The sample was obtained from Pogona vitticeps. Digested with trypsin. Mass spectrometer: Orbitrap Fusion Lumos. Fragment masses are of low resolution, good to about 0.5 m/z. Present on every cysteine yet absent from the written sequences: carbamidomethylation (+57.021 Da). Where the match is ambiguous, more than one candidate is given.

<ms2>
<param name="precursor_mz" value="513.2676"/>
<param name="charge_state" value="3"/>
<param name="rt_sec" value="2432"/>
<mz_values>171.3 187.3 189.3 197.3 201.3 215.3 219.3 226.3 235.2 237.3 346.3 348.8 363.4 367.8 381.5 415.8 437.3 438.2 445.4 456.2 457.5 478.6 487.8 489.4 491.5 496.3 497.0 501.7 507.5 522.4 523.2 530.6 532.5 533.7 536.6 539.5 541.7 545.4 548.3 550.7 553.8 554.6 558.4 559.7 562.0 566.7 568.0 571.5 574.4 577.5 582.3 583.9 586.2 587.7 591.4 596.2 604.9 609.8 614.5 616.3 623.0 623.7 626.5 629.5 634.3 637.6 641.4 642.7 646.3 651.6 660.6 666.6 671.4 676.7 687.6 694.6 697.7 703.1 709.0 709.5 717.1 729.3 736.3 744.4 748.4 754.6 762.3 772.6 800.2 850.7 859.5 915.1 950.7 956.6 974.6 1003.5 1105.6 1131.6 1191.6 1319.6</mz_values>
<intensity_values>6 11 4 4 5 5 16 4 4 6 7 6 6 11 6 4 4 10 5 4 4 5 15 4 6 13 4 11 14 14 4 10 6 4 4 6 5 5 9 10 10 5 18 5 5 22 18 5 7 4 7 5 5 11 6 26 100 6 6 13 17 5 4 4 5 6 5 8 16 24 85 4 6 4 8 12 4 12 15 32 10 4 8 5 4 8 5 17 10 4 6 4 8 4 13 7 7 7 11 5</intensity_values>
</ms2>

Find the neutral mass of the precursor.
Applying (m/z − 1.00728) × 3 yields 1536.781 Da.

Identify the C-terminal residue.
Serine, S.

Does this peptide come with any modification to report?
No, none to report.

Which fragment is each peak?
y2+ = 219.3, b2+ = 189.3, b4+ = 445.4, b5+ = 558.4, b7+ = 772.6, b8+ = 859.5, b9+ = 974.6, b9++ = 487.8, b10++ = 568.0, b11+ = 1191.6, b11++ = 596.2, b12+ = 1319.6, b12++ = 660.6, b13++ = 717.1, b6-H2O+ = 641.4, b7-H2O+ = 754.6, b12-H2O++ = 651.6, p-H2O+++ = 507.5

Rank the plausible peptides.
#1 TSKKITISDCGQLS (confidence 0.99)

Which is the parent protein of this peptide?
Peptidyl-prolyl cis-trans isomerase (PPIA, A0A6J0UGD9), residues 152 to 165.

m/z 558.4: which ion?
m/z 558.4 is assigned as b5+, that is, the first 5 residues (TSKKI), charge 1+.

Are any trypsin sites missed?
Uncut after K3 and K4; total 2.